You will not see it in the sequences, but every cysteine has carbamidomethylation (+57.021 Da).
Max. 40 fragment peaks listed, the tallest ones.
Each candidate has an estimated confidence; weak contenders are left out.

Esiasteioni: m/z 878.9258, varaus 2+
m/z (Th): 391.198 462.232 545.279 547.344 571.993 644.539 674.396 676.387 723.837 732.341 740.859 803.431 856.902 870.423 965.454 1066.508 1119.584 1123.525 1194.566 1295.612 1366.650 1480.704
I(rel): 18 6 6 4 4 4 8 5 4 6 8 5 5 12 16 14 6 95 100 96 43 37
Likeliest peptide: YLNATAGTCEEMIKR (tentative, 50%); else YLNATAGTCEEMLKR (tentative, 50%)
Ion assignments (top candidate):
  391.198 b_3
  462.232 b_4
  545.279 b_5-H2O
  547.344 y_4
  676.387 y_5
  732.341 y_13-NH3++
  740.859 y_13++
  870.423 parent-NH3++
  965.454 y_7
  1066.508 y_8
  1123.525 y_9
  1194.566 y_10
  1295.612 y_11
  1366.650 y_12
  1480.704 y_13

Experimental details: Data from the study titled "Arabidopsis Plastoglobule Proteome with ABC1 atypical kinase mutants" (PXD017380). organism=Arabidopsis thaliana. Thylakoids pelleted from leaf homogenate; plastoglobules released by sonication and floated on sucrose, lyophilized; SDS-PAGE, lanes cut into 7 or 9 slices, in-gel trypsin digestion; label-free nano-LC-MS/MS on Q Exactive. The sample: strain: Col-0; time: 2.5 weeks growth; medium: soil, 16 hour photoperiod. The enzyme used for digestion was trypsin. The instrument was Q Exactive.